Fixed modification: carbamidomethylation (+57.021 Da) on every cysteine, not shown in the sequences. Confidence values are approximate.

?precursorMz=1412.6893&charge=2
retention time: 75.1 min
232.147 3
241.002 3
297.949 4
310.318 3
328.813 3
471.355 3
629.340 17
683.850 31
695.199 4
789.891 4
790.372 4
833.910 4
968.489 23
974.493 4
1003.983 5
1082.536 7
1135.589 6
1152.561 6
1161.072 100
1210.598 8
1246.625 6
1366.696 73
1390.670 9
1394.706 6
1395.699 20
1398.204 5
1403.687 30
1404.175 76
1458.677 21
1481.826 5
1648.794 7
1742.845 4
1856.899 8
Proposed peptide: FAGLDLNSGVGQSPDAGRNPNQPTQQR [0.90]
Monoisotopic mass: 2823.3648 Da
Matched intensity: 76%
Bond coverage: 8 of 26
Protein match: RNA helicase (NEMVEDRAFT_v1g235676, A7SM49)
Precursor neutral mass: 2823.364 Da
Order taken from the database: F1-D5, L6-S8, G9-V10, G11-S13, P14-D15, A16-R18, P20-Q22, P23-R27
Peak labels:
232.147 3 n/a
241.002 3 n/a
297.949 4 n/a
310.318 3 n/a
328.813 3 n/a
471.355 3 n/a
629.340 17 y5
683.850 31 n/a
695.199 4 n/a
789.891 4 y14++
790.372 4 n/a
833.910 4 n/a
968.489 23 y8
974.493 4 b10
1003.983 5 y19++
1082.536 7 y9
1135.589 6 n/a
1152.561 6 y22-NH3++
1161.072 100 y22++
1210.598 8 n/a
1246.625 6 b13
1366.696 73 y12
1390.670 9 n/a
1394.706 6 n/a
1395.699 20 n/a
1398.204 5 n/a
1403.687 30 precursor-H2O++
1404.175 76 precursor-NH3++
1458.677 21 b15
1481.826 5 n/a
1648.794 7 y15-NH3
1742.845 4 b18
1856.899 8 b19

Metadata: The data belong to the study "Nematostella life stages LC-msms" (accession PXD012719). Organism(s): Nematostella vectensis. Enzymatic digestion was performed using trypsin. Precursors were fragmented using HCD; instrument: Q Exactive.